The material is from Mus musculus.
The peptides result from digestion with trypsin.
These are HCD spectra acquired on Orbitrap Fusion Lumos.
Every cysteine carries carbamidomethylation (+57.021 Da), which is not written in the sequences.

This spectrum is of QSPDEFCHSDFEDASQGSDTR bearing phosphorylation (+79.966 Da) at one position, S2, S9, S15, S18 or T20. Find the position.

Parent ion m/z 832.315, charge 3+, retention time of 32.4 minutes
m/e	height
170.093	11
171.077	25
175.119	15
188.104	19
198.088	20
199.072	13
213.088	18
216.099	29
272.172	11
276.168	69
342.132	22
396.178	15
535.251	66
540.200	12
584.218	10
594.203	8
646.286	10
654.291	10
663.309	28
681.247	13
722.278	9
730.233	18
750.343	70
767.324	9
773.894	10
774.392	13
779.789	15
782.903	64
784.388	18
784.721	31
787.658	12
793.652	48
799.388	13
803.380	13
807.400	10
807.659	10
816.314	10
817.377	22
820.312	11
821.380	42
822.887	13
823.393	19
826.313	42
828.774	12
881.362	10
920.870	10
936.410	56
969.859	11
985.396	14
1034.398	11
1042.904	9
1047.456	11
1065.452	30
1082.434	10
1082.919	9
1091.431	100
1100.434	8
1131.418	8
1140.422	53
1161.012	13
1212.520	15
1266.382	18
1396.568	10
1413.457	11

Supporting ion data: y7 at 750.343, y8 at 821.380 and y9 at 936.410. Fit: S9, not S15. b2 at 216.099, y16(2+) at 969.859 and y19(2+) at 1140.422 will fit S9 but will not fit S2. When tested against y5 at 535.251, y7 at 750.343 and y9 at 936.410, the placement at S9 holds and the placement at S18 does not. The site is S9, that is, QSPDEFCHS(+79.97)DFEDASQGSDTR.

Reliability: confident
Annotated peaks:
1091.431	y19-H3PO4(2+)
750.343	y7
276.168	y2
535.251	y5
936.410	y9
1140.422	y19(2+)
826.313	precursor-H2O(3+)
821.380	y8
1065.452	y10
216.099	b2
663.309	y6
342.132	PDE internal
198.088	b2-H2O
188.104	a2
213.088	PD internal
1266.382	b10-NH3
1212.520	y11
175.119	y1
985.396	y17-H3PO4(2+)
199.072	b2-NH3
540.200	b5-NH3
828.774	b13-H2O(2+)
969.859	y16(2+)
1413.457	b11-NH3
920.870	y16-H3PO4(2+)
646.286	y6-NH3
1396.568	y13-H3PO4
816.314	y14(2+)
1042.904	y18-H3PO4(2+)
767.324	y14-H3PO4(2+)
1131.418	y19-H2O(2+)